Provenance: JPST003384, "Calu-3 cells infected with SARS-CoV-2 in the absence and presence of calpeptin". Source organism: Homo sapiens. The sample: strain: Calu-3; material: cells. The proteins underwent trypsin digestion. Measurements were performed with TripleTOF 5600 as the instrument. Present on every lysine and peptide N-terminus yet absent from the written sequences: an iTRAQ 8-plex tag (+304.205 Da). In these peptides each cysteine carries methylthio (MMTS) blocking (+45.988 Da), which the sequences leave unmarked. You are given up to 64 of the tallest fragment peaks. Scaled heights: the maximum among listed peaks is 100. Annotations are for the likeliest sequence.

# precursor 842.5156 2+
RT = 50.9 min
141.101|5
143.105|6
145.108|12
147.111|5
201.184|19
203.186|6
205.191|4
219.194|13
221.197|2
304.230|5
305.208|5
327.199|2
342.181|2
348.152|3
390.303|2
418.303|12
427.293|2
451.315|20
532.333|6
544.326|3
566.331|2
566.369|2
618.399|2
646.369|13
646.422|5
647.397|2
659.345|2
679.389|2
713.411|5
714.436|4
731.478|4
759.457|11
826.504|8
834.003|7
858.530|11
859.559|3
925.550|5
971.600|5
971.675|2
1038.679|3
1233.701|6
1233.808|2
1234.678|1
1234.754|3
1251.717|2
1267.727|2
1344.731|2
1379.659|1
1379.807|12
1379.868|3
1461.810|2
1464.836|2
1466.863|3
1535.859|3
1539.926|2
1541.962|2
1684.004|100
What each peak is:
* 451.32 = y1 +K
* 566.33 = y2 +D
* 713.41 = y3 +F
* 826.50 = y4 +L
* 925.55 = y5 +V
* 418.30 = b1 +L
* 532.33 = b2 +N
* 646.37 = b3 +N
* 759.46 = b4 +L
* 858.53 = b5 +V
* 971.60 = b6 +L
* 1233.70 = b8 +FD
* 390.30 = a1
* 618.40 = a3
* 834.00 = precursor-NH3²⁺
* 1684.00 = precursor
* 327.20 = int. NLV
Rank 1: LNNLVLFDK (prob. 0.99)
Modified residues: only the fixed ones
Chemical formula: C64[13C]14H130N18[15N]2O20
Calculated monoisotopic mass: 1683.0181 Da
Mass error: -0.8 ppm
Explained intensity: 57%
Cleavages seen: 8 of 8
Organism: Homo sapiens
Neutral mass: 1683.017 Da